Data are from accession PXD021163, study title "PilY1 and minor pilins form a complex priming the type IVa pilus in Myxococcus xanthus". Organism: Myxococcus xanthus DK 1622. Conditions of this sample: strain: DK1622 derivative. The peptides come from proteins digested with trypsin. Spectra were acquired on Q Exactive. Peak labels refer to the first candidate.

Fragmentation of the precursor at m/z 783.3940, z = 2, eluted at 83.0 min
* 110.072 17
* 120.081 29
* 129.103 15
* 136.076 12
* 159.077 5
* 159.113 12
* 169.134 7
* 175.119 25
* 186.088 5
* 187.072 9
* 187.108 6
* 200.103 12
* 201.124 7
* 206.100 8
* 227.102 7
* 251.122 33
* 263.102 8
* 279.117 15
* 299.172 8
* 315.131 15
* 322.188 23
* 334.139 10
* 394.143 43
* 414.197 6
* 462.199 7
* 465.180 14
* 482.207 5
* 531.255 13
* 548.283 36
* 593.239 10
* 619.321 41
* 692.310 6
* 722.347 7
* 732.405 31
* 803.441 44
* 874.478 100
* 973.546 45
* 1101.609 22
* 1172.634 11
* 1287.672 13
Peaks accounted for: 120.081 immonium F | 159.077 internal-DA-CO | 175.119 y1 | 187.072 internal-DA | 200.103 internal-AQ | 227.102 internal-PE | 251.122 a2 | 263.102 internal-FD | 279.117 b2 | 299.172 internal-AQV | 315.131 internal-DAQ | 322.188 y2 | 334.139 internal-FDA | 394.143 b3 | 414.197 internal-DAQV | 462.199 internal-FDAQ | 465.180 b4 | 531.255 y4-NH3 | 548.283 y4 | 593.239 b5 | 619.321 y5 | 692.310 b6 | 732.405 y6 | 803.441 y7 | 874.478 y8 | 973.546 y9 | 1101.609 y10 | 1172.634 y11 | 1287.672 y12
What it could be:
1) MFDAQVAALAPEFR (0.99)
Monoisotopic mass: 1564.7708 Da; Precursor error: +1.7 ppm; Bond coverage: 11 of 13; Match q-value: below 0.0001; Protein match: Hydrolase, alpha/beta fold family (MXAN_1375, Q1DCJ1); Location: 41-54; Residues the ladder does not order: M1-F2, P11-E12